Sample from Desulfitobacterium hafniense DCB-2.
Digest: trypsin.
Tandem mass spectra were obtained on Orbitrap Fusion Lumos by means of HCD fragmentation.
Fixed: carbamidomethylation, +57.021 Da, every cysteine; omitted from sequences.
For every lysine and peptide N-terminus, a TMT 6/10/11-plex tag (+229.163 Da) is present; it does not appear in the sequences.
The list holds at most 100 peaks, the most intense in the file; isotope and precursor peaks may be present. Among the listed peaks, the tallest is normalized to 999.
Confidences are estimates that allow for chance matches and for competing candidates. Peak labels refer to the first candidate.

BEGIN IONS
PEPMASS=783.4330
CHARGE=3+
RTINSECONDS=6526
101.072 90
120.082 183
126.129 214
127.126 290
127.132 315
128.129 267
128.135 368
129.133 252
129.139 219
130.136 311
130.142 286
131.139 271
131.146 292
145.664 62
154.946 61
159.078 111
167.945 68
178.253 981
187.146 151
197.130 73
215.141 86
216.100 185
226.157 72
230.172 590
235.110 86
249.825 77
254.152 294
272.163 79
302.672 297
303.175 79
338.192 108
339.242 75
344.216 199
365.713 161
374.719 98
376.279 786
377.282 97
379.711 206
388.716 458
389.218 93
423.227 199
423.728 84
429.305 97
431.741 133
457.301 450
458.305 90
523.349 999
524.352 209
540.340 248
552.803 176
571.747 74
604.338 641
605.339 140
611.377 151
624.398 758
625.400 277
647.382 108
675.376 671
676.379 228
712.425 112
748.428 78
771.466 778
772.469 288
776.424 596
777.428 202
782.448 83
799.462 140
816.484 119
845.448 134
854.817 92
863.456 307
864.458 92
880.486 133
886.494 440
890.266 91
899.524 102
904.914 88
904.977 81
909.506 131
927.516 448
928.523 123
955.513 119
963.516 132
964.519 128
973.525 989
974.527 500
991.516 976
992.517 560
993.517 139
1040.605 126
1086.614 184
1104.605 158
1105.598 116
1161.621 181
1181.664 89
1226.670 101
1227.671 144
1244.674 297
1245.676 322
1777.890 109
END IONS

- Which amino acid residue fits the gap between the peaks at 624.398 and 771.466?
  Observed difference: 147.068. Matching residue: phenylalanine (F). Residue mass: 147.068.

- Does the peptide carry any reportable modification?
  Yes. Modification entry: oxidation on M3.

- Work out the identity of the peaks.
  376.279: y1 | 523.349: y2 | 624.398: y3 | 771.466: y4 | 886.494: y5 | 973.525: y6 | 1086.614: y7 | 1244.674: y9 | 344.216: b1 | 457.301: b2 | 604.338: b3 | 675.376: b4 | 776.424: b5 | 863.456: b6 | 991.516: b7 | 1104.605: b8 | 1161.621: b9 | 955.513: y6-H2O | 1226.670: y9-H2O | 540.340: b3-CH4SO | 611.377: b4-CH4SO | 712.425: b5-CH4SO | 799.462: b6-CH4SO | 845.448: b6-H2O | 927.516: b7-CH4SO | 1040.605: b8-CH4SO | 429.305: a2 | 647.382: a4 | 748.428: a5 | 963.516: a7 | 159.078: internal-GT | 187.146: internal-TL-CO | 197.130: internal-TL-H2O | 215.141: internal-TL | 216.100: internal-SQ | 254.152: internal-IGT-H2O | 272.163: internal-IGT | 101.072: imm(Q) | 120.082: imm(F) | 230.172: cleaved tag | 126.129: reporter | 127.126: reporter | 127.132: reporter | 128.129: reporter | 128.135: reporter | 129.133: reporter | 129.139: reporter | 130.136: reporter | 130.142: reporter | 131.139: reporter | 131.146: reporter | 377.282: y1 iso1 | 458.305: b2 iso1 | 524.352: y2 iso1 | 605.339: b3 iso1 | 625.400: y3 iso1 | 676.379: b4 iso1 | 772.469: y4 iso1 | 777.428: b5 iso1 | 864.458: b6 iso1 | 928.523: b7-CH4SO iso1 | 964.519: a7 iso1 | 974.527: y6 iso1 | 992.517: b7 iso1 | 993.517: b7 iso2 | 1227.671: y9-H2O iso1 | 1245.676: y9 iso1

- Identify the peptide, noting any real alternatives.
  NLM[+15.9949]ATSQIGTLSDFTFK
Est. probability: 99%

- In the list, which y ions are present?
  y1, y2, y3, y4, y5, y6, y7 and y9.